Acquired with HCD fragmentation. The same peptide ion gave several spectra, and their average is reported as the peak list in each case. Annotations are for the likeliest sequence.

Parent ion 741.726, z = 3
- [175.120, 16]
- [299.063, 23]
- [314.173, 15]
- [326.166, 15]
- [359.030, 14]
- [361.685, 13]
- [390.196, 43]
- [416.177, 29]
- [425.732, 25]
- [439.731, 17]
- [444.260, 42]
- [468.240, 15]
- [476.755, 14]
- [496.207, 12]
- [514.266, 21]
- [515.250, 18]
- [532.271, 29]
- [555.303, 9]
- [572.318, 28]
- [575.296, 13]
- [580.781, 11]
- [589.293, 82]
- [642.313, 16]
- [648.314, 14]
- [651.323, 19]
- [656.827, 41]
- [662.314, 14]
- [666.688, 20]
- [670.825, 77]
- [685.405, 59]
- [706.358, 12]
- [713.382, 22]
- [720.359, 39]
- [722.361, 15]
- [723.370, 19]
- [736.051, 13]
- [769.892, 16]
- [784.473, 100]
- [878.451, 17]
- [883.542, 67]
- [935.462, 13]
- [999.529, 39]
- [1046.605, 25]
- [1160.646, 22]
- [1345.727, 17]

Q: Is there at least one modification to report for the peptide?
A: No.

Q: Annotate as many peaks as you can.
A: 175.12: y1 +R; 444.26: y4 +PTA; 572.32: y5 +Q; 685.41: y6 +I; 784.47: y7 +V; 883.54: y8 +V; 1046.61: y9 +Y; 1160.65: y10 +N; 1345.73: y12 +GQ; 514.27: b4; 651.32: b5 +H; 326.17: b5^2; 722.36: b6 +A; 361.69: b6^2; 390.20: b7^2 +G; 878.45: b8 +V; 439.73: b8^2; 468.24: b9^2 +G; 532.27: b10^2 +Q; 589.29: b11^2 +N; 670.83: b12^2 +Y; 720.36: b13^2 +V; 769.89: b14^2 +V; 580.78: b11-NH3^2; 662.31: b12-NH3^2; 736.05: precursor-NH3^3

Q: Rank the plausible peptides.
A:
1. RELDHAGVGQNYVVIQPTAR (prob. 99%)

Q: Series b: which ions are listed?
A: b4, b5, b6, b7, b8, b9, b10, b11, b12, b13 and b14.